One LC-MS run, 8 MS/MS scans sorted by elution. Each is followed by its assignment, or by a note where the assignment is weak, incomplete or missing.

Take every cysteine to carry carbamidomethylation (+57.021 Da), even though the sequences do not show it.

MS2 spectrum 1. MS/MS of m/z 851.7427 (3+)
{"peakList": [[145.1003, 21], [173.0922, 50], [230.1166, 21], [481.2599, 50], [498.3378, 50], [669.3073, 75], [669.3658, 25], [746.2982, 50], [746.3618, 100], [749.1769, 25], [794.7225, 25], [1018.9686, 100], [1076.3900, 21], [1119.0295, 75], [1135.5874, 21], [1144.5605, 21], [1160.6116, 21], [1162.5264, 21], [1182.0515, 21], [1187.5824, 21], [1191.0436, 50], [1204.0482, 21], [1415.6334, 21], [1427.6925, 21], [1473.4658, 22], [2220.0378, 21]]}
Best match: TAGSTVGTETNGYKEPTSAHTTGASK
Certainty: 0.60
Alternative assignments: none
Ion assignments:
  173.0922 b2
  230.1166 b3
  1018.9686 y20++
  1119.0295 y22++
  1162.5264 y23++
  1182.0515 y24-H2O++
  1191.0436 y24++
  1204.0482 b25++
  2220.0378 y22-NH3

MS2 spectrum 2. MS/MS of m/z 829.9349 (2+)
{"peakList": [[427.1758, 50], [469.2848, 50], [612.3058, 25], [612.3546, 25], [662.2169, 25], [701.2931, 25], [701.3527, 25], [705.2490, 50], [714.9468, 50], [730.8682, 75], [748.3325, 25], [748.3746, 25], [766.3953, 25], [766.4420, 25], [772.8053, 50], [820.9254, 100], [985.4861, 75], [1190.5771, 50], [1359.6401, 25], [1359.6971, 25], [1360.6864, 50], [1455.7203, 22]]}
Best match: VVTFLNTHYDHKGK
Certainty: 0.90
Alternative assignments: none
Ion assignments:
  469.2848 y4
  730.8682 y12++
  748.3746 b13-NH3++
  820.9254 parent-H2O++
  985.4861 y8
  1190.5771 b10
  1359.6971 y11
  1455.7203 b12

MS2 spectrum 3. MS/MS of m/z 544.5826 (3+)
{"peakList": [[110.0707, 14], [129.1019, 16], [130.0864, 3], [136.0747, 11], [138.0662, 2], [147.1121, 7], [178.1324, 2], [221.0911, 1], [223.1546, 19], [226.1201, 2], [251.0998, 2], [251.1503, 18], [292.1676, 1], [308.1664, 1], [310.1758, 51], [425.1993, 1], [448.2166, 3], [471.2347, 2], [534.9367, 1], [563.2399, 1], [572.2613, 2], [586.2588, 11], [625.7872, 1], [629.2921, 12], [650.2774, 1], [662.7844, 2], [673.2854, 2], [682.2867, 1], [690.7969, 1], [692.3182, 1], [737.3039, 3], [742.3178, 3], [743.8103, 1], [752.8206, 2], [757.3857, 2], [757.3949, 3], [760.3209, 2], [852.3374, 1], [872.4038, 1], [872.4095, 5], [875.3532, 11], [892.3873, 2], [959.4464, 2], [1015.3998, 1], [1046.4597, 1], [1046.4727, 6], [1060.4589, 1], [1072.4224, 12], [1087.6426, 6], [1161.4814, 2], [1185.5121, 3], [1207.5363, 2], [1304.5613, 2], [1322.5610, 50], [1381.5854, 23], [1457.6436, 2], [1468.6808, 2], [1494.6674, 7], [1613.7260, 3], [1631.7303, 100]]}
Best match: HIGYDSSDKGFDYK
Certainty: 0.99
Alternative assignments: none
Ion assignments:
  110.0707 imm. H
  129.1019 y1-H2O
  130.0864 y1-NH3
  136.0747 imm. Y
  147.1121 y1
  221.0911 internal-GY
  223.1546 a2
  251.1503 b2
  308.1664 b3
  310.1758 y2
  425.1993 y3
  448.2166 internal-DKGF
  471.2347 b4
  572.2613 y4
  586.2588 b5
  629.2921 y5
  662.7844 y11++
  673.2854 b6
  682.2867 y12-H2O++
  742.3178 b7-H2O
  757.3857 y6
  760.3209 b7
  872.4095 y7
  875.3532 b8
  959.4464 y8
  1046.4727 y9
  1060.4589 b10
  1207.5363 b11
  1304.5613 b12-H2O
  1322.5610 b12
  1381.5854 y12
  1494.6674 y13
  1631.7303 parent

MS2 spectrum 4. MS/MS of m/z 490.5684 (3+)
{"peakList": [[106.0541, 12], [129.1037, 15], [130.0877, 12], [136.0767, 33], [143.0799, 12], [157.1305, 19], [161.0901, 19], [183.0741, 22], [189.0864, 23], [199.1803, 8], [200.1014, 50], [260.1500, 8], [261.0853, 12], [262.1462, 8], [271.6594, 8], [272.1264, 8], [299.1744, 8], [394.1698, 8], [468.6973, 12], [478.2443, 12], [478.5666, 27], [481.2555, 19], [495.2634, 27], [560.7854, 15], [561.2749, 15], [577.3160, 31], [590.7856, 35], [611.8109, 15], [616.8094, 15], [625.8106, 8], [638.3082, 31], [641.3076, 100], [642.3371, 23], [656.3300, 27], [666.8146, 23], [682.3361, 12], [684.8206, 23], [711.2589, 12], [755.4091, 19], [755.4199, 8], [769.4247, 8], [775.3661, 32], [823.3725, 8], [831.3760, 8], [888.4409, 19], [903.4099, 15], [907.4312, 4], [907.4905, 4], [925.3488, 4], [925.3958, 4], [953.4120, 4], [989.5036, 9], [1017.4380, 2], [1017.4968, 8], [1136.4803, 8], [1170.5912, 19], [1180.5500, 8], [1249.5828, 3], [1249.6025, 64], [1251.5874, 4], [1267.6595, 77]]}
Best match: TSTYEIHFQSEK
Certainty: 0.99
Alternative assignments: none
Ion assignments:
  130.0877 y1-NH3
  136.0767 imm. Y
  161.0901 a2
  189.0864 b2
  272.1264 b3-H2O
  590.7856 y9++
  638.3082 y5
  641.3076 y10++
  684.8206 y11++
  775.3661 y6
  888.4409 y7
  1017.4968 y8
  1180.5500 y9

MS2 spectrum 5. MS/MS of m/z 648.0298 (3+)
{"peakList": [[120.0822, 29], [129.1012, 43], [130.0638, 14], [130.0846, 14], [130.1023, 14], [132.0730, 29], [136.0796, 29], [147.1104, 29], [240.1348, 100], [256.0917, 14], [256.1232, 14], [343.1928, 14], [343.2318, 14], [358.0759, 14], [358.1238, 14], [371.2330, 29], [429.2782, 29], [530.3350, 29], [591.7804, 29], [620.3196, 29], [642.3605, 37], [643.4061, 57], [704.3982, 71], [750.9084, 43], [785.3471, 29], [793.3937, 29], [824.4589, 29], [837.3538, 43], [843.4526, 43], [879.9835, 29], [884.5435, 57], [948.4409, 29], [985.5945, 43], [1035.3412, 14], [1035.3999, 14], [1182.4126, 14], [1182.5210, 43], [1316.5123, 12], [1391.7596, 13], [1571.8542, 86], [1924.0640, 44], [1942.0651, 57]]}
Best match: EKIAGNASWTQLITGKPK
Certainty: 0.90
Alternative assignments: none
Ion assignments:
  129.1012 y1-H2O
  130.0846 y1-NH3
  147.1104 y1
  240.1348 b2-H2O
  343.1928 internal-TQL
  343.2318 a3
  371.2330 b3
  429.2782 y4
  530.3350 y5
  642.3605 parent-NH3+++
  643.4061 y6
  750.9084 y14++
  884.5435 y8
  985.5945 y9
  1571.8542 y15
  1942.0651 parent

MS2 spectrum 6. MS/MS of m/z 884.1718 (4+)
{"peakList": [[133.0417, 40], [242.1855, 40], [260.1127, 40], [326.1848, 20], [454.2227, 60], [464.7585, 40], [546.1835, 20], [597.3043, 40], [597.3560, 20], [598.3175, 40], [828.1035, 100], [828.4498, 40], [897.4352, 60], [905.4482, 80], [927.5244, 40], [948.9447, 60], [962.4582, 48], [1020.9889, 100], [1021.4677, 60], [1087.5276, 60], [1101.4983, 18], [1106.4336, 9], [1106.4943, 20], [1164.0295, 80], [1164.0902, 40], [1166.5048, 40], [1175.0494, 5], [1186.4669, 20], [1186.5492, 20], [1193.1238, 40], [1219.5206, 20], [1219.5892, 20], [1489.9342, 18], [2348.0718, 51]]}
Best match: [Acetyl]-TSAKPSTIVCVFCGSSFGNKPGYANDATELGQK
Certainty: 0.60
Alternative assignments: none
Ion assignments:
  828.4498 b8
  905.4482 y17++
  927.5244 b9
  1020.9889 y20++
  2348.0718 y22

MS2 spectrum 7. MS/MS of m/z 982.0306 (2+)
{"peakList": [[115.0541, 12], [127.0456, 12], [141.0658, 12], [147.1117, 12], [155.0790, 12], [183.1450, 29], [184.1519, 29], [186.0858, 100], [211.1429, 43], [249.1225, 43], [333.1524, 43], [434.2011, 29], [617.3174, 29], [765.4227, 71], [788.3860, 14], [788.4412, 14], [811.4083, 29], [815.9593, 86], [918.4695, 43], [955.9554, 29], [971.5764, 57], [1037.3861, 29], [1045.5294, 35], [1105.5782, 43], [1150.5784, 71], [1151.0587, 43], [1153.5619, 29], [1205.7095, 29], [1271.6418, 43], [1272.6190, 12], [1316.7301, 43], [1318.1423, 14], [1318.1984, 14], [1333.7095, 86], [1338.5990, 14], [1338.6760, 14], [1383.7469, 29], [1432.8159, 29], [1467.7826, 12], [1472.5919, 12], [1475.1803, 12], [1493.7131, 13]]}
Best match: GQFTPVQAYLQIDEIIK
Certainty: 0.90
Alternative assignments: none
Ion assignments:
  147.1117 y1
  186.0858 b2
  333.1524 b3
  434.2011 b4
  765.4227 y13++
  811.4083 b8-H2O
  815.9593 y14++
  971.5764 y8
  1105.5782 b10
  1316.7301 y11-NH3
  1333.7095 y11
  1432.8159 y12

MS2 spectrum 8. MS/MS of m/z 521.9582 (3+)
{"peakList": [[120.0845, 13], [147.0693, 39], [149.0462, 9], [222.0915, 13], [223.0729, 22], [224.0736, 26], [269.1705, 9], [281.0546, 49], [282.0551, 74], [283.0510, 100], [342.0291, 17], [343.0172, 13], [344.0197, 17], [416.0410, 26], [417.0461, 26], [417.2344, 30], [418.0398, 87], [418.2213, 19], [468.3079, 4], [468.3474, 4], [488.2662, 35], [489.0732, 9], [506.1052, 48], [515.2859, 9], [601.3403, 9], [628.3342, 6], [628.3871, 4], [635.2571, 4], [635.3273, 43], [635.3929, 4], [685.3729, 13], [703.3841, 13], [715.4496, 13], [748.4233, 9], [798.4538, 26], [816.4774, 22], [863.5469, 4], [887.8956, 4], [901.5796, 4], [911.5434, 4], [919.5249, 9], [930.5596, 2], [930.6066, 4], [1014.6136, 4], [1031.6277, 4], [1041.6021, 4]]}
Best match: GGSLFALGLIFAGQGR
Certainty: 0.90
Alternative assignments: none
Ion assignments:
  120.0845 imm. F
  488.2662 y5
  685.3729 b8-H2O
  703.3841 b8
  748.4233 y7
  816.4774 b9
  911.5434 b10-H2O
  1031.6277 y10

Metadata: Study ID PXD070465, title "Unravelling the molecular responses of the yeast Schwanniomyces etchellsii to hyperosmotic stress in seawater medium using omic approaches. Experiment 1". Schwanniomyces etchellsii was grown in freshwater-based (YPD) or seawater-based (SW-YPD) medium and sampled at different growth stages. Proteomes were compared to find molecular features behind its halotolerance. Conditions of this sample: organism: Schwanniomyces etchellsii; strain: CECT 11406; material: yeast cells. Digestion of the proteins employed trypsin. Which instrument? TripleTOF 6600+.